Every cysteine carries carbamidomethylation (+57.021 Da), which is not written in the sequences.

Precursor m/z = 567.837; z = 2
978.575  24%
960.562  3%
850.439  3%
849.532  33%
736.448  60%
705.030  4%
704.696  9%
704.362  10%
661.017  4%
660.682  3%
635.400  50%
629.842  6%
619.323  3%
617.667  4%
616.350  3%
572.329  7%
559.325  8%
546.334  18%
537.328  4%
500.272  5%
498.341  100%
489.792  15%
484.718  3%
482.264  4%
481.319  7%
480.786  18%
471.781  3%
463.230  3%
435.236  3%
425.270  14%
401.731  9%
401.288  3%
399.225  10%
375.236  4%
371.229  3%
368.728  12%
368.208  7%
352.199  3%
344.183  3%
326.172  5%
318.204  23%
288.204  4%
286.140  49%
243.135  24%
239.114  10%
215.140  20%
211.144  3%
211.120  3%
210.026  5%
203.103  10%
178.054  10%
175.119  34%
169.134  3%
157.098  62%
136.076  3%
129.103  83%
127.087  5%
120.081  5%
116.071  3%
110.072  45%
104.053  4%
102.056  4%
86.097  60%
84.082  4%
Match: [+43.0058]-IELTHPLIR
Posterior probability: 60%
Other contenders: [+43.0058]-IELTHPLLR (30%)
Peak assignments for the first candidate:
- imm L/I, 86.097
- imm E, 102.056
- imm H, 110.072
- a1, 129.103
- b1, 157.098
- y1, 175.119
- int TH-CO, 211.120
- int PL, 211.144
- int LT, 215.140
- int TH, 239.114
- int EL, 243.135
- b2, 286.140
- y2, 288.204
- y5 2+, 318.204
- int ELT-H2O, 326.172
- int ELT, 344.183
- int LTH, 352.199
- y6 2+, 368.728
- a3, 371.229
- b3, 399.225
- y3, 401.288
- y7 2+, 425.270
- y4-NH3, 481.319
- b4-H2O, 482.264
- y8 2+, 489.792
- y4, 498.341
- b4, 500.272
- precursor-NH3 2+, 559.325
- b5-H2O, 619.323
- y5, 635.400
- y6, 736.448
- y7, 849.532
- b8, 960.562
- y8, 978.575

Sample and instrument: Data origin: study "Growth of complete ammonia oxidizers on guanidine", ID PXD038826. Sampled organism(s): Candidatus Nitrospira inopinata. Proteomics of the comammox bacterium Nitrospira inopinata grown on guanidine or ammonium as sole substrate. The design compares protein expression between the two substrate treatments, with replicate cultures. Proteins were cut into peptides with trypsin. Acquisition details: instrument Q Exactive HF, fragmentation HCD.